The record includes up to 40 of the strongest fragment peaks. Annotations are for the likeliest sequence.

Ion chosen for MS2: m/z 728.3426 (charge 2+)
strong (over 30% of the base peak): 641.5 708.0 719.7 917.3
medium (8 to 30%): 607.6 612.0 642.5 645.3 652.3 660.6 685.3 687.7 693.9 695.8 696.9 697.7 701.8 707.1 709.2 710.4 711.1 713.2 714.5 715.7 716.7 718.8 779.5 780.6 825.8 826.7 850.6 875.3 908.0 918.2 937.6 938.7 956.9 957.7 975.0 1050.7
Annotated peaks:
mz,ion
719.7,precursor-H2O^2
779.5,y6
937.6,y8
938.7,y8 isotope
First choice: ELYISAEDTMQR (confidence 0.90)
Formula: C61H98N16O23S | Theoretical neutral mass: 1454.6711 Da | Precursor error: -0.3 ppm | Explained intensity: 12% | Backbone bonds with an ion: 2 of 11 | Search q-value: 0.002 | Measured neutral mass: 1454.671 Da | Order not shown by the fragments: E1-I4, S5-A6, E7-R12

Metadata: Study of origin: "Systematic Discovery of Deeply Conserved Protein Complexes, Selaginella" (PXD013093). The sample is from Selaginella moellendorffii. Sample conditions: run type: fraction series; material: green tissue; extract: native protein extract, size exclusion chromatography; fraction: SEC fraction 23. The proteins had been digested by trypsin. The mass spectrometer used for acquisition was Orbitrap Fusion Lumos. Fragment tolerance: 0.5 m/z.